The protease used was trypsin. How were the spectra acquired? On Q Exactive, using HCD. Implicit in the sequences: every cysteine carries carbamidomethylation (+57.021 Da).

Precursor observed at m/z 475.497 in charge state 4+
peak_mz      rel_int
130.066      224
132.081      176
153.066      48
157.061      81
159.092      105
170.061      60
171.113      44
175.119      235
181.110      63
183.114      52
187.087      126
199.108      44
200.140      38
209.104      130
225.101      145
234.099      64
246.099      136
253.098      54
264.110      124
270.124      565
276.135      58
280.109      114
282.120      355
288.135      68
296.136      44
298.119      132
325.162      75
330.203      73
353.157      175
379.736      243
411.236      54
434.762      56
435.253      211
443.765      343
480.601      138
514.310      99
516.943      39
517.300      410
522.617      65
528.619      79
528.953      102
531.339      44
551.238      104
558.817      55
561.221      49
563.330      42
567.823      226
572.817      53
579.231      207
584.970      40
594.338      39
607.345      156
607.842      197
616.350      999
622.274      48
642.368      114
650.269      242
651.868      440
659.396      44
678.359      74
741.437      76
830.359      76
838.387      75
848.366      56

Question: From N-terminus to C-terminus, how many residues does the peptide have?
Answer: It contains 16 residues.

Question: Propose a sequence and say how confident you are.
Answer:
- EWGSHAPTFQVQSIRR 0.99

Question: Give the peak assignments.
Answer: 159.092 imm(W), 171.113 internal PT-CO, 175.119 y1, 181.110 internal HA-CO, 199.108 internal PT, 209.104 internal HA, 225.101 internal SH, 264.110 internal GSH-H2O, 276.135 internal FQ, 282.120 internal GSH, 288.135 a2, 296.136 internal SHA, 298.119 b2-H2O, 330.203 y5(2+), 353.157 internal GSHA, 379.736 y6(2+), 411.236 y10(3+), 434.762 y7-H2O(2+), 435.253 y7-NH3(2+), 443.765 y7(2+), 480.601 y12(3+), 514.310 y4-NH3, 517.300 y8(2+), 528.619 y14(3+), 528.953 y14(3+) M+1, 531.339 y4, 558.817 y9-H2O(2+), 567.823 y9(2+), 579.231 b5-H2O, 607.345 y10-H2O(2+), 607.842 y10-NH3(2+), 616.350 y10(2+), 642.368 y5-NH3, 650.269 b6-H2O, 651.868 y11(2+), 659.396 y5, 741.437 y6-NH3, 848.366 b8-H2O

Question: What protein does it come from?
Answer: Beta-crystallin A4 (CRYBA4, P53673), residues 178 to 193.